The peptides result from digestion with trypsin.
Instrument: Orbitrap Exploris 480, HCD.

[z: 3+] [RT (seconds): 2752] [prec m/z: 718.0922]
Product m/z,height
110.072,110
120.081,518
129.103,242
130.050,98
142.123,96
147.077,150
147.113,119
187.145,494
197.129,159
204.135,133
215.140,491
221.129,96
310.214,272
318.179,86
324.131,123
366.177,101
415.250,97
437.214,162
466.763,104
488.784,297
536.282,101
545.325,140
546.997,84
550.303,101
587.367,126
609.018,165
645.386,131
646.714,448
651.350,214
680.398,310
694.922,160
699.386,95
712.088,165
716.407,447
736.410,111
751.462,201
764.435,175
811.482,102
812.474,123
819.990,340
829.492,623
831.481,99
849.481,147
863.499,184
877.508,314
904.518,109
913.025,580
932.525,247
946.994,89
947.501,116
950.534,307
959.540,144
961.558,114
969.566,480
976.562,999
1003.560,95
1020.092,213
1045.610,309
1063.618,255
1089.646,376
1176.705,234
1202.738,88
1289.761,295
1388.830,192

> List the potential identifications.
LTIADHLVSLLFIERLNGK, probability 0.99

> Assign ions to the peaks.
976.562 → y8
829.492 → y7
913.025 → y16++
120.081 → imm F
187.145 → a2
215.140 → b2
969.566 → y17++
646.714 → y17+++
716.407 → y6
1089.646 → y9
819.990 → y14++
877.508 → y15++
680.398 → y18+++
1045.610 → b10-H2O
950.534 → b9
488.784 → y8++
1289.761 → y11
310.214 → b3-H2O
1063.618 → b10
932.525 → b9-H2O
129.103 → y1-H2O
1176.705 → b11
651.350 → b6
1020.092 → y18++
751.462 → y13++
1388.830 → y12
863.499 → b8
764.435 → b7
712.088 → prec-H2O+++
609.018 → y16+++
437.214 → internal-IADH
694.922 → y12++
197.129 → b2-H2O
959.540 → y8-NH3
545.325 → y9++
204.135 → y2
645.386 → y11++
587.367 → y5
324.131 → internal-ADH
812.474 → y7-NH3
147.113 → y1
110.072 → imm H
904.518 → y16-NH3++
466.763 → b9-H2O++
811.482 → y7-H2O
366.177 → internal-DHL
415.250 → y7++
699.386 → y6-NH3
1202.738 → y10
318.179 → y3